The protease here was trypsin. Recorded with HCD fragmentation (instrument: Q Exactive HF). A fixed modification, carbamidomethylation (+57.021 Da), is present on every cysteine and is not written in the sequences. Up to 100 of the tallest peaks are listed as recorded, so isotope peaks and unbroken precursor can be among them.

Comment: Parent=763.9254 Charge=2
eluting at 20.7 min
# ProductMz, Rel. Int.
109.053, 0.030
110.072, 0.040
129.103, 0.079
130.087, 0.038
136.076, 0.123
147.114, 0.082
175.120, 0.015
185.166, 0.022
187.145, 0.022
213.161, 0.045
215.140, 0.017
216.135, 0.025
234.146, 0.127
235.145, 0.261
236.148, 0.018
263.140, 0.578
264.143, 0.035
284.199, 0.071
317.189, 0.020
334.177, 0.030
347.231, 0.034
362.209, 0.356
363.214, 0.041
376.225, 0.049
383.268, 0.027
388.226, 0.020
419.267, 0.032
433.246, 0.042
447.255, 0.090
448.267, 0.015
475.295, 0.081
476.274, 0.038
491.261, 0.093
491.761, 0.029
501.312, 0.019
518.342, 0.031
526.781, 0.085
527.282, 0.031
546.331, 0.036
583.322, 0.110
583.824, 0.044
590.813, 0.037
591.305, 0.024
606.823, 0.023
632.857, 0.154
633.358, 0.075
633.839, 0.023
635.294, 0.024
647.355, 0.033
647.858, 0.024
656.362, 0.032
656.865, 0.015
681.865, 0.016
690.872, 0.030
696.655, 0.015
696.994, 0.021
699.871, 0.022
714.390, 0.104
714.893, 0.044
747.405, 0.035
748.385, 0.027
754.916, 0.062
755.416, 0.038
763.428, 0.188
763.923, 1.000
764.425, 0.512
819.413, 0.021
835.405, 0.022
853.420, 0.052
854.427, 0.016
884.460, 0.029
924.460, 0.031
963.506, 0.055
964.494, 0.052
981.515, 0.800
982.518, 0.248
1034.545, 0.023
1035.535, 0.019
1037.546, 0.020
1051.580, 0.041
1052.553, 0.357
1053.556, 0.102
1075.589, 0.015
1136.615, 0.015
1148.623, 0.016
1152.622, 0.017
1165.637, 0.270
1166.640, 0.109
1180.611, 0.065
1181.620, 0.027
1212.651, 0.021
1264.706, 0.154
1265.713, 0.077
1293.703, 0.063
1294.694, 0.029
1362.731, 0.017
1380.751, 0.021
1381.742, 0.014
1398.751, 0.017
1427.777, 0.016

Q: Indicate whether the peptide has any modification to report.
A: Negative.

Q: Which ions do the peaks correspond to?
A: 763.923 -> prec++, 981.515 -> y8+, 263.140 -> b2+, 764.425 -> prec++ M+1, 1052.553 -> y9+, 362.209 -> b3+, 1165.637 -> y10+, 235.145 -> a2+, 982.518 -> y8+ M+1, 1264.706 -> y11+, 632.857 -> y11++, 234.146 -> y2+, 136.076 -> imm. Y, 583.322 -> y10++, 1166.640 -> y10+ M+1, 714.390 -> y12++, 1053.556 -> y9+ M+1, 491.261 -> y8++, 526.781 -> y9++, 147.114 -> y1+, 475.295 -> b4+, 129.103 -> y1-H2O+, 1265.713 -> a11+, 633.358 -> y11++ M+1, 284.199 -> int(VLA), 1180.611 -> b10+, 1293.703 -> b11+, 754.916 -> prec-H2O++, 963.506 -> y8-H2O+, 964.494 -> y8-NH3+, 376.225 -> int(YVL), 213.161 -> int(VL), 583.824 -> y10++ M+1, 714.893 -> y12++ M+1, 363.214 -> b3+ M+1, 1051.580 -> b9+, 110.072 -> imm. H, 130.087 -> y1-NH3+, 476.274 -> y4+, 755.416 -> prec-H2O++ M+1, 590.813 -> b10++, 546.331 -> b5+, 747.405 -> y6+, 264.143 -> b2+ M+1, 347.231 -> y3+, 647.355 -> b11++, 527.282 -> y9++ M+1, 690.872 -> b12++, 491.761 -> y8++ M+1, 884.460 -> y7+, 1181.620 -> b10+ M+1, 216.135 -> y2-H2O+, 591.305 -> y5+, 647.858 -> b11++ M+1, 635.294 -> int(PHRDE), 1034.545 -> b9-NH3+, 185.166 -> int(VL-CO), 1035.535 -> y9-NH3+, 236.148 -> a2+ M+1, 1362.731 -> b12-H2O+, 1152.622 -> a10+, 681.865 -> b12-H2O++, 1427.777 -> y12+

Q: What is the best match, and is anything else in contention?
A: VYVLAPHRDELSK - 0.99

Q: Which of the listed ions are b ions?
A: b2, b3, b4, b5, b9, b10, b11 and b12.

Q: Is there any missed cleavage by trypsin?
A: Missed after R8; count 1.

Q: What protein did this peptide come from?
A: Ig-like domain-containing protein (H9GZT5), residues 323 to 335; the same sequence is also encoded elsewhere (other genes: 2).

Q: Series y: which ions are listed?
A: y1, y2, y3, y4, y5, y6, y7, y8, y9, y10, y11 and y12.